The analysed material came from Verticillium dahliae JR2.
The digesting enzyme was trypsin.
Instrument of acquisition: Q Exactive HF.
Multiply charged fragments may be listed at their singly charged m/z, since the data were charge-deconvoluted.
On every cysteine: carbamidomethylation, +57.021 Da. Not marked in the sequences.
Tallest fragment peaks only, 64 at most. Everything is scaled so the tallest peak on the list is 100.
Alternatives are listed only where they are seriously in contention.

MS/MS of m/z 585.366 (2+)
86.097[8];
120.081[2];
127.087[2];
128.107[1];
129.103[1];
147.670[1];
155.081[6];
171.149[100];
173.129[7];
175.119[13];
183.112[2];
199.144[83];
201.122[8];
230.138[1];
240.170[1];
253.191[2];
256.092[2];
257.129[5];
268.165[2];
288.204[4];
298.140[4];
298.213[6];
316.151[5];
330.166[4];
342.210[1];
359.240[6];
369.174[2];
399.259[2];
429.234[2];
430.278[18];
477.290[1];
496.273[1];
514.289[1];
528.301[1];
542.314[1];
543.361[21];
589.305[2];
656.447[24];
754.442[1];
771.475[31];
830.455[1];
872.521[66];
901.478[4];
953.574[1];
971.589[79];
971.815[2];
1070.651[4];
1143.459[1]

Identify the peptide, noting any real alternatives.
VVVTDLLAALR
Estimated probability: 99%
Other contenders: n/a

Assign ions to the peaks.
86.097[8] immonium L/I;
120.081[2] unassigned;
127.087[2] unassigned;
128.107[1] unassigned;
129.103[1] unassigned;
147.670[1] unassigned;
155.081[6] unassigned;
171.149[100] a2;
173.129[7] internal-VT-CO;
175.119[13] y1;
183.112[2] internal-VT-H2O;
199.144[83] b2;
201.122[8] internal-VT;
230.138[1] unassigned;
240.170[1] unassigned;
253.191[2] unassigned;
256.092[2] unassigned;
257.129[5] unassigned;
268.165[2] unassigned;
288.204[4] y2;
298.140[4] internal-VTD-H2O;
298.213[6] b3;
316.151[5] internal-VTD;
330.166[4] internal-TDL;
342.210[1] y3-NH3;
359.240[6] y3;
369.174[2] unassigned;
399.259[2] b4;
429.234[2] internal-VTDL;
430.278[18] y4;
477.290[1] y9-H2O^2;
496.273[1] b5-H2O;
514.289[1] b5;
528.301[1] unassigned;
542.314[1] unassigned;
543.361[21] y5;
589.305[2] unassigned;
656.447[24] y6;
754.442[1] y7-NH3;
771.475[31] y7;
830.455[1] unassigned;
872.521[66] y8;
901.478[4] unassigned;
953.574[1] y9-H2O;
971.589[79] y9;
971.815[2] unassigned;
1070.651[4] y10;
1143.459[1] unassigned

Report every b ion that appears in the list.
b2, b3, b4 and b5.

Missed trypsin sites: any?
No missed sites.